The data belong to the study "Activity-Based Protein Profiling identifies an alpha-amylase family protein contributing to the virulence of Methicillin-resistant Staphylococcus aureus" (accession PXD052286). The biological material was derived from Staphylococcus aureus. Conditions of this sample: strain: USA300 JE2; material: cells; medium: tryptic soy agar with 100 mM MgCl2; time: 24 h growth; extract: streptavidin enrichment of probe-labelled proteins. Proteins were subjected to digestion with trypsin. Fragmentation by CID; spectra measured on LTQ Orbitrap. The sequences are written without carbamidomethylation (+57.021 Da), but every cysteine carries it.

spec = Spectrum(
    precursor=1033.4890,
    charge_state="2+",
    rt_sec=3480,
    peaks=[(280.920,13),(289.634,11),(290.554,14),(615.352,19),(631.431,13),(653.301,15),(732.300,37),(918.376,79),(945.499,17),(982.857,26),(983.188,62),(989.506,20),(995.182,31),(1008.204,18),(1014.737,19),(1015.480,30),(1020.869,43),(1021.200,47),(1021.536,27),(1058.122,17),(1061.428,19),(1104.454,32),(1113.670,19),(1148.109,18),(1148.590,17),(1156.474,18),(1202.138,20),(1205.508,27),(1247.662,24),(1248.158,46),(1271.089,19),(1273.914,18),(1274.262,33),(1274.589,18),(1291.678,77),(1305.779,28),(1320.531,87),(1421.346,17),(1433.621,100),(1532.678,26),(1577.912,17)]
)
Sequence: VYGLTVLDTWWMTETGGH - very likely
PTMs: none
Elemental formula: C95H136N22O28S
Calculated mass: 2064.9615 Da
Matched intensity: 34%
Backbone bonds with an ion: 7 of 17
Neutral mass: 2064.963 Da
Cleavage: one end was not made by the enzyme
Identified fragments: 732.300 y7 | 918.376 y8 | 1104.454 y9 | 1205.508 y10 | 1320.531 y11 | 1433.621 y12 | 1532.678 y13 | 1148.590 b10 | 615.352 b6-H2O